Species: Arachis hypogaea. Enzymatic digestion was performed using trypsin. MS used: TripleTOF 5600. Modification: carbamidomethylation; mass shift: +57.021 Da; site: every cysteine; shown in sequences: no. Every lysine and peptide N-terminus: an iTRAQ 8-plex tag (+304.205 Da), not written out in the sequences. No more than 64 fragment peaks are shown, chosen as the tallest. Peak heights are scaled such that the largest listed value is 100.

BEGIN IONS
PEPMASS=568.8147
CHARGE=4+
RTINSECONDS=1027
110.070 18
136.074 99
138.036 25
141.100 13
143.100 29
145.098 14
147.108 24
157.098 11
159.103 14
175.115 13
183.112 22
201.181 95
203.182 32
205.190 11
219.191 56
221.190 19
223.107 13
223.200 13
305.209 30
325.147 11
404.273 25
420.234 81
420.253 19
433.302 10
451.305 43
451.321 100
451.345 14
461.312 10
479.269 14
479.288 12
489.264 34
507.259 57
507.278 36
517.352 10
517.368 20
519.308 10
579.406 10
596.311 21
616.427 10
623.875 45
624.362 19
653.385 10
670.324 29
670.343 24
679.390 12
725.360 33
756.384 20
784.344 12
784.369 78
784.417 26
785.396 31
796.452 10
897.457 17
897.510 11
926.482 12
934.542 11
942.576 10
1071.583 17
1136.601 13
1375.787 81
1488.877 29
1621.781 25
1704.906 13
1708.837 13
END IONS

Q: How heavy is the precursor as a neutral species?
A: Computed: 2271.230 Da. Method: (m/z − 1.00728) × 4.

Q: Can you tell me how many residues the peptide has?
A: Residue count: 15.

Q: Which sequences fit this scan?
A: DSYNIEGVRPADSIK [0.99]

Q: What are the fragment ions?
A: imm Y 136.074, GV internal 157.098, b1 420.234, y1 451.321, a2 479.269, b2-H2O 489.264, b2 507.278, y9++ 623.875, b3 670.343, y10-H2O++ 679.390, a4 756.384, b4 784.369, b5 897.457, y6 934.542, y10 1375.787, y11 1488.877, b12 1621.781, b13 1708.837

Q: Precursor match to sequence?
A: The calculated m/z is 568.8153, so the error is -1.0 ppm.

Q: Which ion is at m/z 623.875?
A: The ion observed at m/z 623.875 is y9++. It represents the last 9 residues (GVRPADSIK), charge 2+.